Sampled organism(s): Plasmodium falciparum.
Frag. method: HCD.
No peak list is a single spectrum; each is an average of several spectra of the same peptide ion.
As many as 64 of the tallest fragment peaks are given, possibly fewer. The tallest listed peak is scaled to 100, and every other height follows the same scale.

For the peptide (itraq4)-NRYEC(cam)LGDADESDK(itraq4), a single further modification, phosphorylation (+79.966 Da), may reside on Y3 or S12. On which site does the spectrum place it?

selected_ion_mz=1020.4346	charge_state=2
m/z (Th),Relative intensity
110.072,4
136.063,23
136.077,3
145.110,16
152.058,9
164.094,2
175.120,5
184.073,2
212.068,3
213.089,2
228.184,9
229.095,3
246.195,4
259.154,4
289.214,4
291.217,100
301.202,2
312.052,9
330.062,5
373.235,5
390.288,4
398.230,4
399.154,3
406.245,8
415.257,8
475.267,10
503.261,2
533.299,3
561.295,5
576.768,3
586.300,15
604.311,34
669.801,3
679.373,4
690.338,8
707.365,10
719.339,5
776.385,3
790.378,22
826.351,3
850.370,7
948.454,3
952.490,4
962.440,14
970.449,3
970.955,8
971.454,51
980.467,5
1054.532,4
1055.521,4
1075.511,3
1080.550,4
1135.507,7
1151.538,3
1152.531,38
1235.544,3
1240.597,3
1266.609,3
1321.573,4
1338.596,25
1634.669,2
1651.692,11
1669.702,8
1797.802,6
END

Result: site S12, (itraq4)-NRYEC(cam)LGDADES(ph)DK(itraq4). It is S12, and not Y3, that fits b4 at 707.365, b8 at 1152.531 and b10 at 1338.596.

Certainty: almost certain, 99%
Assignments: y1 (291.217); precursor-H3PO4++ (971.454); b8 (1152.531); y4-H3PO4 (604.311); b10 (1338.596); y6-H3PO4 (790.378); tag ion (145.110); b13-H3PO4 (1651.692); b4 (707.365); y3-H3PO4 (475.267); b4-NH3 (690.338); y2 (406.245); b2 (415.257); b8-NH3 (1135.507); b5-NH3 (850.370); y5-H3PO4 (719.339); b3-NH3 (561.295); b2-NH3 (398.230); b1 (259.154); b10-NH3 (1321.573); a4 (679.373); y10-H3PO4 (1235.544); b13-H3PO4++ (826.351); b8++ (576.768); y9-H3PO4 (1075.511); b10++ (669.801); Y immonium (136.077)